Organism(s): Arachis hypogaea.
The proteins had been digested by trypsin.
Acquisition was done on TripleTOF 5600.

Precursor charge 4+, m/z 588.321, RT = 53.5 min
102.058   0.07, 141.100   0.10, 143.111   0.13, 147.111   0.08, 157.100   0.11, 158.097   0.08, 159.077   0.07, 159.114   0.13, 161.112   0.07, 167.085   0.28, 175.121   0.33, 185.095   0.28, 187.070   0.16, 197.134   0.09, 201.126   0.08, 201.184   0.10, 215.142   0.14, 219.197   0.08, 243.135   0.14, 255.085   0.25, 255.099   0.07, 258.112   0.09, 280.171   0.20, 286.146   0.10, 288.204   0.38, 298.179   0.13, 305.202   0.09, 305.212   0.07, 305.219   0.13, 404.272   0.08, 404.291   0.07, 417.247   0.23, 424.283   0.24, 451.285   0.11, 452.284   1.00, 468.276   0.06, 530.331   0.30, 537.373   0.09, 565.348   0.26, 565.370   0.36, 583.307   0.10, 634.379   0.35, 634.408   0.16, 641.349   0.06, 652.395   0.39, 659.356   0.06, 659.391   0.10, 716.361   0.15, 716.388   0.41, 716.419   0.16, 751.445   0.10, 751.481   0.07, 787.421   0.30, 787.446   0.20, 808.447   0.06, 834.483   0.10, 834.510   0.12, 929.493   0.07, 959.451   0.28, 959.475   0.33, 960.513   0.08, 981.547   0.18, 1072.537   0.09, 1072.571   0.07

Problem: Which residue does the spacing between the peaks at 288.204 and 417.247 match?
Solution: The gap is 129.043, which matches glutamate (E), residue mass 129.043.

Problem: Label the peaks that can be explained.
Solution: int DA-CO at 159.08 | y1 at 175.12 | int DA at 187.07 | int EL at 243.14 | y2 at 288.20 | int PSL at 298.18 | cleaved tag at 305.21 | y3 at 417.25 | a1 at 424.28 | b1 at 452.28 | y4 at 530.33 | a2 at 537.37 | b2 at 565.37 | int PSLLGD at 583.31 | b3-H2O at 634.38 | y5-H2O at 641.35 | b3 at 652.40 | y6 at 716.39 | y7 at 787.42 | b5-H2O at 834.51 | y9 at 959.48 | b6 at 981.55 | y10 at 1072.57

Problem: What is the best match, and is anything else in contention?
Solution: (itraq8)-FLSVTEPSLLGDAGELEIR (99%)